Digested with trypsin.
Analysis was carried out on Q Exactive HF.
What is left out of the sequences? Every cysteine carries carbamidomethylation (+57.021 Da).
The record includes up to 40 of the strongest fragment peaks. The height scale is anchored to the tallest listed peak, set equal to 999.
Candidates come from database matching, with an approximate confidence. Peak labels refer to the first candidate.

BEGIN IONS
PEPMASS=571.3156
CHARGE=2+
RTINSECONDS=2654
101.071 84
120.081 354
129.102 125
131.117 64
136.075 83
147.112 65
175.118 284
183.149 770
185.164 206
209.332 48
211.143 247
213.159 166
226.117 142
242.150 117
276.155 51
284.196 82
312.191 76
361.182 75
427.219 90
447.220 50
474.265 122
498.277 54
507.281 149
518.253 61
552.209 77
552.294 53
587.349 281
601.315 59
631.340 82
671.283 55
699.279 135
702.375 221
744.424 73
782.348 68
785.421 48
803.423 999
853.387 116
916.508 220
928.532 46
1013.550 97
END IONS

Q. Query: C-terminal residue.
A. The residue is arginine (R).

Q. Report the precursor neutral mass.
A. Mass (neutral) 1140.617 Da, computed as (m/z − 1.00728) × 2.

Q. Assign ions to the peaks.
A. 175.118 is y1, 361.182 is y3, 474.265 is y4, 587.349 is y5, 702.375 is y6, 803.423 is y7, 916.508 is y8, 1013.550 is y9, 507.281 is y9++, 226.117 is b2, 498.277 is y9-H2O++, 101.071 is a1, 183.149 is PI-CO internal, 211.143 is PI internal, 312.191 is PIT internal, 427.219 is PITD internal

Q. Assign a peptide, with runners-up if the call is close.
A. QPITDLLADR
How sure: 0.99
Also possible: none in contention